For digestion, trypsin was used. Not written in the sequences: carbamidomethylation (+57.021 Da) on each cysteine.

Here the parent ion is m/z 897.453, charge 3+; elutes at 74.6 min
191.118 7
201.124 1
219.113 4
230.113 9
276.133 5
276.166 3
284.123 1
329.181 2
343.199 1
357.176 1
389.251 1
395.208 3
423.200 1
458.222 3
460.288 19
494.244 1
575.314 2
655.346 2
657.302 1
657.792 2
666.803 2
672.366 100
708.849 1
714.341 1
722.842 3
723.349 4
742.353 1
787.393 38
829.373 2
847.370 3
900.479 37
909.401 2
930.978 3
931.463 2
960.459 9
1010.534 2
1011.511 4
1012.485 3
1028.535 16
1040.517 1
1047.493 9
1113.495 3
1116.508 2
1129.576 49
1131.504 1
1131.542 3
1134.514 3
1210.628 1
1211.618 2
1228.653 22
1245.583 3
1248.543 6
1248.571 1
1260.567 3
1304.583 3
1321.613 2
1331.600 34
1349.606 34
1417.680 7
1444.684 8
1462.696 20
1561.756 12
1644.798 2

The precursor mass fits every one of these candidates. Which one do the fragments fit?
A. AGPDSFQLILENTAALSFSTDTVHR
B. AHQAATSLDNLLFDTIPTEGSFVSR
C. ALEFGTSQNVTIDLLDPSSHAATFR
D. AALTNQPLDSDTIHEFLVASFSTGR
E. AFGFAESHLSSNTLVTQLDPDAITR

It's E: AFGFAESHLSSNTLVTQLDPDAITR. Totals of matched b and y ions: 0 for A, 0 for B, 2 for C, 1 for D and 22 for E.

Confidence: confident
Interpreted peaks: {"a2": 191.118, "internal LS": 201.124, "b2": 219.113, "internal TQ": 230.113, "b3": 276.133, "y2": 276.166, "internal PDA": 284.123, "internal NTL": 329.181, "internal TQL": 343.199, "internal QLD": 357.176, "y3": 389.251, "a4": 395.208, "b4": 423.200, "internal TQLD": 458.222, "y4": 460.288, "b5": 494.244, "y5": 575.314, "y6-NH3": 655.346, "b13-NH3 2+": 666.803, "y6": 672.366, "b14-H2O 2+": 722.842, "b14-H2O 2+ iso1": 723.349, "y7": 787.393, "b8-H2O": 829.373, "b8": 847.370, "y8": 900.479, "b9": 960.459, "y9-H2O": 1010.534, "y9-NH3": 1011.511, "y9": 1028.535, "b10": 1047.493, "b11-H2O": 1116.508, "y10": 1129.576, "b11": 1134.514, "y11-H2O": 1210.628, "y11-NH3": 1211.618, "y11": 1228.653, "b12": 1248.571, "a13": 1321.613, "b13-H2O": 1331.600, "b13": 1349.606, "b14-H2O": 1444.684, "b14": 1462.696, "b15": 1561.756, "b16-H2O": 1644.798}